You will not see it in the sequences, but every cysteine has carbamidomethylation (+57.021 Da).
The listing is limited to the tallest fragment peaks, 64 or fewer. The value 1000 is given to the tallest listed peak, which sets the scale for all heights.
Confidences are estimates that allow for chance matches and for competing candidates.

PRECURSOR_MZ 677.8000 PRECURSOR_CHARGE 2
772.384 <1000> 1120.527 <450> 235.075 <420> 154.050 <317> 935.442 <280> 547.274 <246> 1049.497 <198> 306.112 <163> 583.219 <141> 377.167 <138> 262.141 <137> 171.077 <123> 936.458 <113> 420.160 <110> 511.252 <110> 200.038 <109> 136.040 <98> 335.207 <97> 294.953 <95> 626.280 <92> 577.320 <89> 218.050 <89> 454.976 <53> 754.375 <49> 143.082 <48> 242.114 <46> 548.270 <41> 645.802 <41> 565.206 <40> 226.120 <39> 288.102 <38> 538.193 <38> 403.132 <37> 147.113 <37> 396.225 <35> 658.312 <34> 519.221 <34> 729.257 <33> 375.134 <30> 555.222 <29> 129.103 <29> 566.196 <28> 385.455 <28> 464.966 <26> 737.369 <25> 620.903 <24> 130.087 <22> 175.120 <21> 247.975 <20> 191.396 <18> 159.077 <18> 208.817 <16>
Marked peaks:
ion	m/z
y1 +K	147.113
y2 +D	262.141
y3 +D	377.167
y5 +GL	547.274
y7 +PQ	772.384
y8 +Y	935.442
y9 +N	1049.497
y10 +A	1120.527
b2 +SM(ox)	235.075
b3 +A	306.112
b4 +N	420.160
b5 +Y	583.219
y1-18	129.103
y1-17	130.087
y6-17	658.312
y7-18	754.375
b2-64	171.077
b3-64	242.114
b3-18	288.102
b4-17	403.132
b5-64	519.221
b5-18	565.206
b5-17	566.196
a5	555.222
precursor-64^2+	645.802
int PQ	226.120
int PQGL	396.225
int PQGLD	511.252
int PQGLDD	626.280
Proposed sequence: SM(ox)ANYPQGLDDK
Assignment confidence: confident, 99%
Lower-ranked matches: none
Modifications: oxidation on M2; Formula: C56H87N15O22S; Matched intensity: 74%; Bonds covered: 8 of 11; Protein: Neuritin (NRN1, Q9NPD7); Neutral mass: 1353.585 Da; Order not fixed by the main ion series: S1-M2, P6-Q7, G8-L9

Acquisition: Sample species: Homo sapiens. Fragmentation used: HCD.